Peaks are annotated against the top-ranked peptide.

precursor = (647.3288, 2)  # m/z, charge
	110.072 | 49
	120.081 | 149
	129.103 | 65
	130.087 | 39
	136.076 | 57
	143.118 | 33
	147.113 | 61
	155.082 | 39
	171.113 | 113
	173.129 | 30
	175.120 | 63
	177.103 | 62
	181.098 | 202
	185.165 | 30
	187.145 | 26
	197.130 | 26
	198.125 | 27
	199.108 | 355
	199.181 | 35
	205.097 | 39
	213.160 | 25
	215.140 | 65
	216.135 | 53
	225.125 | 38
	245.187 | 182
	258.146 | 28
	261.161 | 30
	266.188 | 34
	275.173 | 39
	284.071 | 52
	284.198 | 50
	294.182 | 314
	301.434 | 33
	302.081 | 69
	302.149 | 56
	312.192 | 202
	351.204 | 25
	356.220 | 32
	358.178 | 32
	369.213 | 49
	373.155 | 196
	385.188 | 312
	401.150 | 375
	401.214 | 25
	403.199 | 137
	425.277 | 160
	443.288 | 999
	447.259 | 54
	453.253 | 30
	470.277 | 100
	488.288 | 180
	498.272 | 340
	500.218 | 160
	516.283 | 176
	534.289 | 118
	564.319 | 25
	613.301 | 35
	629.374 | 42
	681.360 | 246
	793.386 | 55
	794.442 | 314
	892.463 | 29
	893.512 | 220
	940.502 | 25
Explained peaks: imm(F) = 120.081 | y1-H2O = 129.103 | y1-NH3 = 130.087 | y1 = 147.113 | y2-NH3 = 258.146 | y2 = 275.173 | b3-H2O = 284.071 | b3 = 302.081 | a4 = 373.155 | b4 = 401.150 | y4 = 447.259 | b5 = 500.218 | y5-H2O = 516.283 | y5 = 534.289 | b6 = 613.301 | y6 = 681.360 | y7 = 794.442 | y8 = 893.512
Peptide: C(pyrocam)SAVVLFSTAQK (confidence 70%) / other (confidence 30%)

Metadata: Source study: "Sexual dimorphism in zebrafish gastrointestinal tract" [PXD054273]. The sample was taken from Danio rerio. Cleaved with trypsin. Instrument: Q Exactive HF (fragmentation by HCD).